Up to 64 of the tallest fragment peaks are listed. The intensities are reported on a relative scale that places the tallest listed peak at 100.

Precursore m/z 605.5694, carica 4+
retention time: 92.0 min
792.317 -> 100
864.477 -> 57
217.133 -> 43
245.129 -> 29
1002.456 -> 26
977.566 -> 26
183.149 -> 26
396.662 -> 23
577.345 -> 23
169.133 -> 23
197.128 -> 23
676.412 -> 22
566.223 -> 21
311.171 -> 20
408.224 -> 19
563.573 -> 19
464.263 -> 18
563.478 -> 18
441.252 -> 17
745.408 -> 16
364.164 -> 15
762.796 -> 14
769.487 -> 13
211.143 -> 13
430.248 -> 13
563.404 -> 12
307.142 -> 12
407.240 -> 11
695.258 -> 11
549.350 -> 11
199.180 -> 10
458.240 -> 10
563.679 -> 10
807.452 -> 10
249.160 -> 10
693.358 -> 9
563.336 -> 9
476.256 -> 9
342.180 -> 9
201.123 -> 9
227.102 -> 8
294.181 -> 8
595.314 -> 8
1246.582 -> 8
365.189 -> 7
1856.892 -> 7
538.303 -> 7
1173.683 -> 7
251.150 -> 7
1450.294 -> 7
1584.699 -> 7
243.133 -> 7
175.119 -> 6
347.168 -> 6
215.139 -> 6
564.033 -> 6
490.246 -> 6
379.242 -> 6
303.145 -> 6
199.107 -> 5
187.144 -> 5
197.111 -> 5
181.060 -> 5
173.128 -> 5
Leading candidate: AVVHGIVMGIPVPFPIPESDGC[+57.0215]K
Estimated confidence: 0.99
Could also be: none found
Chemical formula: C110H175N27O30S2 | Error: +1.9 ppm | Explained intensity: 65% | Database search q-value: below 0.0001 | Observed mass: 2418.248 Da
Fragment annotation:
internal PV-CO: 169.13
internal IP-CO: 183.15
internal PV: 197.13
internal PE-CO: 199.11
internal IP: 211.14
internal PF-CO: 217.13
internal PE: 227.10
internal PF: 245.13
internal PVP: 294.18
y2: 307.14
internal PFP: 342.18
y3: 364.16
a4: 379.24
y7++: 396.66
b4: 407.24
internal PVPF: 441.25
b5: 464.26
internal PVPFP: 538.30
a6: 549.35
y5: 566.22
b6: 577.35
b7: 676.41
y6: 695.26
y7: 792.32
b8: 807.45
b9: 864.48
b10: 977.57
y9: 1002.46
b12: 1173.68
y11: 1246.58

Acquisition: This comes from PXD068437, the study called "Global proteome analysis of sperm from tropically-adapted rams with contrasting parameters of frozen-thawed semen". The sample was prepared from Ovis aries. Recorded for this sample: strain: hair sheep. Protein digestion was performed with trypsin. Acquired on Q Exactive Plus.